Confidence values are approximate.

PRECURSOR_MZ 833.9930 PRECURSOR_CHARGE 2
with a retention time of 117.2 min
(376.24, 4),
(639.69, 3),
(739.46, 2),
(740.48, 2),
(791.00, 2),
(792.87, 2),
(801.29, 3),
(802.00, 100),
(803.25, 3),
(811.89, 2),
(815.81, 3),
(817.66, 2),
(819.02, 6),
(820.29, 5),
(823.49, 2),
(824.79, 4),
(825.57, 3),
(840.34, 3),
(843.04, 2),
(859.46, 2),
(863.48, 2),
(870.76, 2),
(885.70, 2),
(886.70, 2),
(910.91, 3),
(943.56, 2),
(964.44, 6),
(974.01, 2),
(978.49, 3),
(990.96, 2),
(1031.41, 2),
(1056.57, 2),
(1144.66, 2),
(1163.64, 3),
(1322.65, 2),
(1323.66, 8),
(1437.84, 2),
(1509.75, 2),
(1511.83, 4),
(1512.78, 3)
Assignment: [TMT6plex]-TSLSALTQLM[Oxidation]K[TMT6plex]
Confidence in the match: 0.85
Other contenders: another sequence or form (0.15)
Theoretical neutral mass: 1665.9741 Da
Matched intensity: 51%
Cleavages seen: 4 of 10
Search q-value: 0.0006
Source protein: Syntaxin-binding protein 3 (STXBP3, O00186)
Location: 322-332
Protein's organism: Homo sapiens
Precursor neutral mass: 1665.971 Da
What each peak is: y1+ at 376.24 | b6+ at 802.00 | y6+ at 978.49 | b9+ at 1144.66

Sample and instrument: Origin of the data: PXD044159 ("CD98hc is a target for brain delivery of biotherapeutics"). Taxonomy: Homo sapiens. Digestion enzyme: trypsin. Peptides were fragmented with CID and the spectra were recorded on Orbitrap Fusion. Low-resolution MS/MS; allow 0.5 m/z on fragment masses.